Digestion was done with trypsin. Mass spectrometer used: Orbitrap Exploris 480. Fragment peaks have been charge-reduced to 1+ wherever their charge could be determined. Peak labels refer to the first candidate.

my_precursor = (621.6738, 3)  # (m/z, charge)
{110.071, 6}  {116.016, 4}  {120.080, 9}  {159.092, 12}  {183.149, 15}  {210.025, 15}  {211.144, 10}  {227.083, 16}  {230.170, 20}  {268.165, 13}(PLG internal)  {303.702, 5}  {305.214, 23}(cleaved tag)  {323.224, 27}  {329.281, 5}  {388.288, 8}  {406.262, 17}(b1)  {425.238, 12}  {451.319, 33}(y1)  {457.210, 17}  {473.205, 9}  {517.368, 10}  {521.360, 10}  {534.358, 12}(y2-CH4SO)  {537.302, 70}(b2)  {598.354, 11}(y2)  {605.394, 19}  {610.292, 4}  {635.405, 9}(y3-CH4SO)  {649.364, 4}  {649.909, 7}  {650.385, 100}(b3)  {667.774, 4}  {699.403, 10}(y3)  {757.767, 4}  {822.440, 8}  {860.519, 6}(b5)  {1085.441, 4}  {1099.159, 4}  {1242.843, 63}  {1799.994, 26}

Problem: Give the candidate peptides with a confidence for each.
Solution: {"[TMTpro]-TMIPLGSC[Carbamidomethyl]TM[Oxidation]K[TMTpro]": "very high, 99%"}

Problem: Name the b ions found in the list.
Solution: b1, b2, b3 and b5.

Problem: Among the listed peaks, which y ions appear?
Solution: y1, y2 and y3.

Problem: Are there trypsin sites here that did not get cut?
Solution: Zero.

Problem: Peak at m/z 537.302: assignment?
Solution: You are looking at b2 at m/z 537.302, which corresponds to the first 2 residues (TM), charge 1+.